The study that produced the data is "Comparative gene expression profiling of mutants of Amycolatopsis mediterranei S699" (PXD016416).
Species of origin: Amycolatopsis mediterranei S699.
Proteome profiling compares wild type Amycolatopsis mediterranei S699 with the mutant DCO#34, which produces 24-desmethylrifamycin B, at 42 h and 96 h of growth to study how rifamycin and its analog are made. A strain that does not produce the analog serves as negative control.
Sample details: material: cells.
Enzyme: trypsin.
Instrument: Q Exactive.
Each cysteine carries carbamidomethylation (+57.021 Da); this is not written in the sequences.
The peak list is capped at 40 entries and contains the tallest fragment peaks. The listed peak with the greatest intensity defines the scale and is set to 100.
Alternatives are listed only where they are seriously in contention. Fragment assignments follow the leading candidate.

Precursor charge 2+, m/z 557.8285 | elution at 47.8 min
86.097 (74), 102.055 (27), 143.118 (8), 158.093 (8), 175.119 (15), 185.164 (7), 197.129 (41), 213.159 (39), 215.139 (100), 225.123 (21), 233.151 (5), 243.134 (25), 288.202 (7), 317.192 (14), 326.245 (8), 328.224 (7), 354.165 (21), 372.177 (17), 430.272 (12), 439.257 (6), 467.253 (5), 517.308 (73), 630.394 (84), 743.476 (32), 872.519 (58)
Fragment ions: 175.119: y1; 317.192: y3; 430.272: y4; 517.308: y5; 630.394: y6; 743.476: y7; 872.519: y8; 243.134: b2; 372.177: b3; 158.093: y1-NH3; 225.123: b2-H2O; 354.165: b3-H2O; 467.253: b4-H2O; 102.055: a1; 215.139: a2; 86.097: imm(L/I)
Assignment: EIEILSLAAR
Posterior probability: 0.99
Molecular formula: C49H87N13O16
Mass error: +2.8 ppm
Bond coverage: 7 of 9
Protein: Two-component system response regulator (RAM_35330, A0A9R0UC44)
Protein positions: 145-154
Protein's organism: Amycolatopsis mediterranei
Precursor neutral mass: 1113.642 Da